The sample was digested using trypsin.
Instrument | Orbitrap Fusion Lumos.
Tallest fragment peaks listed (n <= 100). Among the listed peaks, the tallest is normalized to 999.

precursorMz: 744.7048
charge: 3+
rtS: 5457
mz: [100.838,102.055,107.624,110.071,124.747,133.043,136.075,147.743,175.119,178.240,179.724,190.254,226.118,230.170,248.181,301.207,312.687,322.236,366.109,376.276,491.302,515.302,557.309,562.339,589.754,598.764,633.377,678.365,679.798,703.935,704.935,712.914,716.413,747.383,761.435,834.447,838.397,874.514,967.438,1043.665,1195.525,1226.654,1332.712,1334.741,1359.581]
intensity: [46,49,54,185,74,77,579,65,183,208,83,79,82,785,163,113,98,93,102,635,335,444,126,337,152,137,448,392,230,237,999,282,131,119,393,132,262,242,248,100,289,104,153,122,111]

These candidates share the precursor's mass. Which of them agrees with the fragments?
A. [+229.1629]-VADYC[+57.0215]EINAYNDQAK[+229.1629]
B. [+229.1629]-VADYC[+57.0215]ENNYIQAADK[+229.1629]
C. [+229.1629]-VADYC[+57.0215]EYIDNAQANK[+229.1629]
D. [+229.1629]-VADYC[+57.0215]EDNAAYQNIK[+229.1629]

Option B: [+229.1629]-VADYC[+57.0215]ENNYIQAADK[+229.1629].

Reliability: firm
Fragment assignments:
230.170,cleaved tag
376.276,y1
136.075,Y immonium
633.377,y4
515.302,b3
761.435,y5
678.365,b4
562.339,y3
491.302,y2
1195.525,b8
838.397,b5
967.438,b6
874.514,y6
133.043,C(cam) immonium
102.055,E immonium